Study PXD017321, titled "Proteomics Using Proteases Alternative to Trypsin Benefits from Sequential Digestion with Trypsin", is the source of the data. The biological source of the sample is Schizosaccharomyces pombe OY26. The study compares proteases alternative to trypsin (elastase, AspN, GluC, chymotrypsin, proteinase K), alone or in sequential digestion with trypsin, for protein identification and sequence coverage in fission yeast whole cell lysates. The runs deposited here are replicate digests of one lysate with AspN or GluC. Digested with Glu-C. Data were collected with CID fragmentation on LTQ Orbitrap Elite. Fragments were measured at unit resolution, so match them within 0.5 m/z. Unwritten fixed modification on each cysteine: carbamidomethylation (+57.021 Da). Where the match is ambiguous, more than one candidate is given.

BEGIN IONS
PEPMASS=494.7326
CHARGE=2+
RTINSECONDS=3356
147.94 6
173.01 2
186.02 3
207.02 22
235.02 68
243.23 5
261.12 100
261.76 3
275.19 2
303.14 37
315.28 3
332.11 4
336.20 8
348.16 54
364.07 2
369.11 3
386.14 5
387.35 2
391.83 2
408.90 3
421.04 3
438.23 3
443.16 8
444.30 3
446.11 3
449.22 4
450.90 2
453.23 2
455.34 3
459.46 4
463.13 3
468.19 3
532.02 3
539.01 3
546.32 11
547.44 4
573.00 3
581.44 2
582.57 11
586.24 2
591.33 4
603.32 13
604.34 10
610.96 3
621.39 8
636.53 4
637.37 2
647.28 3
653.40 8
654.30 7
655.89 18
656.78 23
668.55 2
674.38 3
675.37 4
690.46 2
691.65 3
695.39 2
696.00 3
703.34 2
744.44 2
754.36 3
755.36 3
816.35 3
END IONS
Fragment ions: y2 +SE (235.02); y3 +T (336.20); y4 +I (449.22); y5 +P (546.32); y6 +G (603.32); y7 +A (674.38); b2 +GQ (186.02); b4 +EA (386.14); b5 +G (443.16); b7 +PI (653.40); b8 +T (754.36); b4-NH3 (369.11); b5 isotope (444.30); y5 isotope (547.44)
Suggested sequence: GQEAGPITSE
Est. probability: 0.99
PTMs: none
Molecular formula: C40H65N11O18
Precursor mass error: -0.3 ppm
Backbone bonds with an ion: 7 of 9
Stretches of unproven order: G1-Q2, S9-E10